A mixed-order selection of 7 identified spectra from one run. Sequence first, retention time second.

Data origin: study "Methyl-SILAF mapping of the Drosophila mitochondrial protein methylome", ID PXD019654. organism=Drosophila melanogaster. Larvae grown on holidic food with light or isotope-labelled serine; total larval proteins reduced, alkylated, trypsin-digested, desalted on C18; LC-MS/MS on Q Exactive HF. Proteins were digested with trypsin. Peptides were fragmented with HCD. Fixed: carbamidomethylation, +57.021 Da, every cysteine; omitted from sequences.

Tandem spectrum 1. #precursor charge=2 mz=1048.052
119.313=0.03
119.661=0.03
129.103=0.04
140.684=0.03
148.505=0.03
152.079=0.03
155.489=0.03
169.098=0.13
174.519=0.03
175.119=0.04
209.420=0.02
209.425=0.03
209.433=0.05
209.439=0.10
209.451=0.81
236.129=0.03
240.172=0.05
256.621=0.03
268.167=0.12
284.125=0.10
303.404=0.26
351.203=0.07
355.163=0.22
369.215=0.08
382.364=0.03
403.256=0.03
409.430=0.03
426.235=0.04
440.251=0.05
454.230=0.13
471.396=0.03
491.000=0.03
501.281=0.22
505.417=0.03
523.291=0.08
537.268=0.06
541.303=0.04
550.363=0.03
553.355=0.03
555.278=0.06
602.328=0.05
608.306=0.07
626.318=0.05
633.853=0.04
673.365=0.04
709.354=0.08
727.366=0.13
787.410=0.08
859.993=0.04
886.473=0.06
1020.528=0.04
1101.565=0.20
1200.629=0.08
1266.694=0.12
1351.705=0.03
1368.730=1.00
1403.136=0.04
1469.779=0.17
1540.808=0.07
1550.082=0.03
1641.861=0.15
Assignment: DAPAVTATPAVSQVNATPAASR (secure, 99%)
Assigned peaks: y(1) = 175.119; y(5) = 501.281; y(6) = 602.328; y(7) = 673.365; y(8) = 787.410; y(9) = 886.473; y(11) = 1101.565; y(12) = 1200.629; y(14) = 1368.730; y(15) = 1469.779; y(16) = 1540.808; y(17) = 1641.861; b(3) = 284.125; b(4) = 355.163; b(5) = 454.230; b(6) = 555.278; b(7) = 626.318; b(8) = 727.366; y(14)-17 = 1351.705; b(6)-18 = 537.268; b(7)-18 = 608.306; b(8)-18 = 709.354; a(5) = 426.235; internal AP = 169.098; internal PAV = 268.167; internal PAVT = 369.215; internal PAVTA = 440.251; internal PAVTAT = 541.303
Elution time: 78.7 minutes

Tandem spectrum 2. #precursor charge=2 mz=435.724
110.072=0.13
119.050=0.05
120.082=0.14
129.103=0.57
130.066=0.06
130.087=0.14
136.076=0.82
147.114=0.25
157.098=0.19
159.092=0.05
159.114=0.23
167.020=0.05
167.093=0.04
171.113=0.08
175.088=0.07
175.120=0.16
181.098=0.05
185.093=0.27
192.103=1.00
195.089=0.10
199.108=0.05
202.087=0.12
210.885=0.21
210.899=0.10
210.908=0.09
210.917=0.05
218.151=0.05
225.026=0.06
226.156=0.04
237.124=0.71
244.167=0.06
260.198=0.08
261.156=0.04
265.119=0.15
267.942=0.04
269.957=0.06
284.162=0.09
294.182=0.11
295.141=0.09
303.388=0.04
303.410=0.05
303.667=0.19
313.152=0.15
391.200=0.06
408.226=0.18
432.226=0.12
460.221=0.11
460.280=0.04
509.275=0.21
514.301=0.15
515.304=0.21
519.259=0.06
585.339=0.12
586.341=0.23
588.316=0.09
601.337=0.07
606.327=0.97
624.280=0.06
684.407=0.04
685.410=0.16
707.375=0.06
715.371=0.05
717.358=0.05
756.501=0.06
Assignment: YTPTNFK (secure, 99%)
Assigned peaks: y(1) = 147.114; y(2) = 294.182; y(3) = 408.226; y(4) = 509.275; y(5) = 606.327; y(5)^2+ = 303.667; y(6) = 707.375; b(2) = 265.119; y(1)-18 = 129.103; y(1)-17 = 130.087; y(3)-17 = 391.200; y(5)-18 = 588.316; a(2) = 237.124; internal TP-28 = 171.113; internal TP-18 = 181.098; internal TP = 199.108; internal PTN-18 = 295.141; internal PTN = 313.152; internal PTNF = 460.221; Imm-F = 120.082; Imm-Y = 136.076
Elution time: 59.5 minutes

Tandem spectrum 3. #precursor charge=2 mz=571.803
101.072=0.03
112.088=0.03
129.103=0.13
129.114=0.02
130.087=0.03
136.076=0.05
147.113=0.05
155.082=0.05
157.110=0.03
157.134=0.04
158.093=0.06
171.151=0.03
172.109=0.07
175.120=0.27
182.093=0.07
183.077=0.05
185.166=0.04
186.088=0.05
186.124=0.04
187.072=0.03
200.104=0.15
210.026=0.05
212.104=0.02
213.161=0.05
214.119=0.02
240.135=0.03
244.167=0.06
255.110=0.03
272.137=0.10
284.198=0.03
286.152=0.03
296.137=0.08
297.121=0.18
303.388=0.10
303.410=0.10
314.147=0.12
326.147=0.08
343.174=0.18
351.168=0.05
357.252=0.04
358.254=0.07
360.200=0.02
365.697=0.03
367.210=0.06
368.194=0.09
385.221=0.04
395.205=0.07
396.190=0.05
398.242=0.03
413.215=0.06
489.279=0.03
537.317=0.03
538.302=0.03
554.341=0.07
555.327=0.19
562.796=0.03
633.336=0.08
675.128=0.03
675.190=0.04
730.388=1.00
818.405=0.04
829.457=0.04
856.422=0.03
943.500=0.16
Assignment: QANVPGSSVAGR (secure, 99%)
Assigned peaks: y(1) = 175.120; y(5) = 489.279; y(7) = 633.336; y(8) = 730.388; y(8)^2+ = 365.697; y(9) = 829.457; y(10) = 943.500; b(2) = 200.104; b(3) = 314.147; b(4) = 413.215; y(1)-18 = 157.110; y(1)-17 = 158.093; y(4)-17 = 385.221; b(2)-18 = 182.093; b(2)-17 = 183.077; b(3)-18 = 296.137; b(3)-17 = 297.121; b(4)-18 = 395.205; b(4)-17 = 396.190; a(1) = 101.072; a(2) = 172.109; a(3) = 286.152; precursor-18^2+ = 562.796; internal PG = 155.082; internal AN = 186.088; internal NV-28 = 186.124; internal NV = 214.119; internal NVPG = 368.194; Imm-R-17 = 112.088; Imm-R = 129.114
Elution time: 52.2 minutes

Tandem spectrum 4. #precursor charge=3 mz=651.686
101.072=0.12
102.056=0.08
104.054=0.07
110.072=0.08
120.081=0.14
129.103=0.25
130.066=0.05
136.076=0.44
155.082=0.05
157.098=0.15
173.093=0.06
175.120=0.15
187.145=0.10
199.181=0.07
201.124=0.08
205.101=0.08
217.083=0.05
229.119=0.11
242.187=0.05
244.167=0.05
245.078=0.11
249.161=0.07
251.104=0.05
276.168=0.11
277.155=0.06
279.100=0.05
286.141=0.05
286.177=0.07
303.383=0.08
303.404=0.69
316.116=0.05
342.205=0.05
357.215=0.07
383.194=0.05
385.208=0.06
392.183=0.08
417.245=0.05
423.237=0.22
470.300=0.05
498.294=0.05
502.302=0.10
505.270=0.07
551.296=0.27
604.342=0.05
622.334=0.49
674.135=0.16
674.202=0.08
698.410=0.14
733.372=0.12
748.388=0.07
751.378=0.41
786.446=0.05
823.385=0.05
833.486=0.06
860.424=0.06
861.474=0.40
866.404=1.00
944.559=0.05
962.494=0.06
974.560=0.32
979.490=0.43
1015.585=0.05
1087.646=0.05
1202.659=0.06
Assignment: IKEVLDYLLDEAQFTR (secure, 99%)
Assigned peaks: y(1) = 175.120; y(2) = 276.168; y(3) = 423.237; y(4) = 551.296; y(5) = 622.334; y(6) = 751.378; y(7) = 866.404; y(8) = 979.490; b(2) = 242.187; b(4) = 470.300; b(6) = 698.410; b(7) = 861.474; b(8) = 974.560; b(9) = 1087.646; y(6)-18 = 733.372; a(7) = 833.486; internal EV-28 = 201.124; internal DE-28 = 217.083; internal EV = 229.119; internal DE = 245.078; internal YL-28 = 249.161; internal DY-28 = 251.104; internal YL = 277.155; internal DY = 279.100; internal DEA = 316.116; internal EVL = 342.205; internal KEV = 357.215; internal LDY = 392.183; internal LDYL = 505.270; Imm-Q = 101.072; Imm-E = 102.056; Imm-F = 120.081; Imm-Y = 136.076
Elution time: 136.9 minutes

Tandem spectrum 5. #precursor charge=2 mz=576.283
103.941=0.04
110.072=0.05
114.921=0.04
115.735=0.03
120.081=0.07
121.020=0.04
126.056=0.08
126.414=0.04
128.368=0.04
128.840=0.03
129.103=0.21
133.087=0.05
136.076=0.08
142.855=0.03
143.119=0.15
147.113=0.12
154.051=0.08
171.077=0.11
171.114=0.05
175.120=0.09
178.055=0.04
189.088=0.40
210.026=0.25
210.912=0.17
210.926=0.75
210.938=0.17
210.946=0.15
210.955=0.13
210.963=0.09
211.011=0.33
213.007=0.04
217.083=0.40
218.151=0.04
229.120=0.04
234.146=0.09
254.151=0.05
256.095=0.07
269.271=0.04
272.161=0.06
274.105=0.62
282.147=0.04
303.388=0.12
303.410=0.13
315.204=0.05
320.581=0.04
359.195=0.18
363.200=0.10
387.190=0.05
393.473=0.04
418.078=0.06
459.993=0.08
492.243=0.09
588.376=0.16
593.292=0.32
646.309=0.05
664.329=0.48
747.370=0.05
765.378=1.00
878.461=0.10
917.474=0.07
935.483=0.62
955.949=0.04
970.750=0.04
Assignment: SEGLTATETSR (secure, 99%)
Assigned peaks: y(1) = 175.120; y(3) = 363.200; y(4) = 492.243; y(5) = 593.292; y(6) = 664.329; y(7) = 765.378; y(8) = 878.461; y(9) = 935.483; b(2) = 217.083; b(3) = 274.105; b(4) = 387.190; y(7)-18 = 747.370; y(9)-18 = 917.474; b(3)-18 = 256.095; a(2) = 189.088; a(4) = 359.195; internal GL-28 = 143.119; internal GL = 171.114; internal GLT-18 = 254.151; internal GLT = 272.161
Elution time: 51.0 minutes

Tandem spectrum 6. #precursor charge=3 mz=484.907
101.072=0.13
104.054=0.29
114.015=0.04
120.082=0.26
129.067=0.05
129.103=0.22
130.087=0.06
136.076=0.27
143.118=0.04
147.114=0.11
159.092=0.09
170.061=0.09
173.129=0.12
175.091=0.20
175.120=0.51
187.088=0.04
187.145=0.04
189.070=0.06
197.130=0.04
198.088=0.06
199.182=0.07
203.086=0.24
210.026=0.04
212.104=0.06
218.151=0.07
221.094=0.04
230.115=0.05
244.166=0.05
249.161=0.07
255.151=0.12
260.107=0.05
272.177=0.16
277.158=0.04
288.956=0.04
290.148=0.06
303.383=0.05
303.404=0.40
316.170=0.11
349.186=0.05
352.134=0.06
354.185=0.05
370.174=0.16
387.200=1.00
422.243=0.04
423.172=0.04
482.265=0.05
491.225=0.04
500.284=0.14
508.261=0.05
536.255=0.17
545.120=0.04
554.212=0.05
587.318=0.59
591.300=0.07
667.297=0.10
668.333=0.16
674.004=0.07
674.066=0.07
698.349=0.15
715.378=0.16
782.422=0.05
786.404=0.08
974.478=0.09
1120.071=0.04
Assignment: MALYGMAQSIPDR (secure, 99%)
Assigned peaks: y(1) = 175.120; y(2) = 290.148; y(3) = 387.200; y(4) = 500.284; y(5) = 587.318; y(6) = 715.378; y(9) = 974.478; b(2) = 203.086; b(3) = 316.170; b(5) = 536.255; b(6) = 667.297; y(3)-17 = 370.174; y(6)-17 = 698.349; y(6)-18^2+ = 349.186; a(2) = 175.091; a(5) = 508.261; internal GM = 189.070; internal YG = 221.094; internal LY-28 = 249.161; internal GMA = 260.107; internal LY = 277.158; internal YGM = 352.134; internal YGMA = 423.172; Imm-Q = 101.072; Imm-M = 104.054; Imm-Y = 136.076
Elution time: 104.3 minutes

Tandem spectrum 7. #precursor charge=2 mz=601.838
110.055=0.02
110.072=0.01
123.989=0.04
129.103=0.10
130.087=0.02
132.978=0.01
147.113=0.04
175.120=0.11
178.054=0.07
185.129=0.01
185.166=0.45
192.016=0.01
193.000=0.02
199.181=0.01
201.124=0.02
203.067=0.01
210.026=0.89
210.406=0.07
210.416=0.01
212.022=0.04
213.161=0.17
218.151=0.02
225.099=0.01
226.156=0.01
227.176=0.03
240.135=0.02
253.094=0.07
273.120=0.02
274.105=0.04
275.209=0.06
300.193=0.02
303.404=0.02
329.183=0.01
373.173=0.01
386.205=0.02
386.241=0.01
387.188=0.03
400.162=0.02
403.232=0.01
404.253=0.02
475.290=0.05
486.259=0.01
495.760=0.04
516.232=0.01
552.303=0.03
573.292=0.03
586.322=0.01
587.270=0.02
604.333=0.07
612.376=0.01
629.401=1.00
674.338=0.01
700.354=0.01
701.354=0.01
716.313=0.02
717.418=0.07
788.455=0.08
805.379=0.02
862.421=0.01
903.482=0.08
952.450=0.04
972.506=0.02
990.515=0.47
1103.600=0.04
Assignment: VLSDAIEAEKK (secure, 99%)
Assigned peaks: y(1) = 147.113; y(2) = 275.209; y(3) = 404.253; y(4) = 475.290; y(5) = 604.333; y(6) = 717.418; y(7) = 788.455; y(8) = 903.482; y(9) = 990.515; y(9)^2+ = 495.760; y(10) = 1103.600; y(10)^2+ = 552.303; b(2) = 213.161; b(3) = 300.193; b(5) = 486.259; y(1)-18 = 129.103; y(1)-17 = 130.087; y(3)-18 = 386.241; y(5)-18 = 586.322; y(9)-18 = 972.506; a(2) = 185.166; internal SDA = 274.105; internal AEK = 329.183; internal LSDA = 387.188
Elution time: 61.8 minutes